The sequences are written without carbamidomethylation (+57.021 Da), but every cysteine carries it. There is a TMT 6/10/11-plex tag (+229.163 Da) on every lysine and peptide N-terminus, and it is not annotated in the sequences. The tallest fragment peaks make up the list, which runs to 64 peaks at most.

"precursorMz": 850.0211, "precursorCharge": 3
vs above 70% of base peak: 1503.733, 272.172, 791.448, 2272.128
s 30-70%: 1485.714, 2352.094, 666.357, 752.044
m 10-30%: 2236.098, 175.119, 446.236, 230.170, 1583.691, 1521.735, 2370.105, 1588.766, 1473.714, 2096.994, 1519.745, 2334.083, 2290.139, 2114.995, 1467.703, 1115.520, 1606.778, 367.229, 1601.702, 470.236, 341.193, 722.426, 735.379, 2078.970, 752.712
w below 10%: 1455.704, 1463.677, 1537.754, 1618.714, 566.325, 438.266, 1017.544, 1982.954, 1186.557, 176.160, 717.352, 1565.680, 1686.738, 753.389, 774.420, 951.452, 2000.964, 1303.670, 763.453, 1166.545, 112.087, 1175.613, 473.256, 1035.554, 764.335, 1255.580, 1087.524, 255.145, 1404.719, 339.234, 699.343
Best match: HAQRS[+79.9663]PEASQTDS[+79.9663]PVES[+79.9663]PR (prob. 0.70); or HAQRS[+79.9663]PEASQT[+79.9663]DSPVES[+79.9663]PR (prob. 0.15)
Localization is not certain.
Protein match: Tight junction protein ZO-3 (TJP3, O95049); Protein positions: 315-333; Species: Homo sapiens
Peak annotations, assuming the first: y1 at 175.119, y2 at 272.172, y6 at 764.335, b1 at 367.229, b2 at 438.266, b3 at 566.325, b4 at 722.426, b7 at 1115.520, b8 at 1186.557, y2-NH3 at 255.145, y3-H3PO4 at 341.193, y4-H3PO4 at 470.236, y6-H3PO4 at 666.357, b5-H3PO4 at 791.448, b7-H3PO4 at 1017.544, b9-H3PO4 at 1175.613, b9-H2O at 1255.580, b10-H3PO4 at 1303.670, b11-H3PO4 at 1404.719, b12-H3PO4 at 1519.745, b13-H3PO4 at 1686.738, a1 at 339.234, a7 at 1087.524, R-NH3 immonium at 112.087, tag ion at 230.170

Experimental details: Biological source: Homo sapiens. Proteolysis was carried out with trypsin. The mass spectrometer was Q Exactive HF-X. Processing: isotope clusters collapsed and converted to charge 1; other peaks left as measured.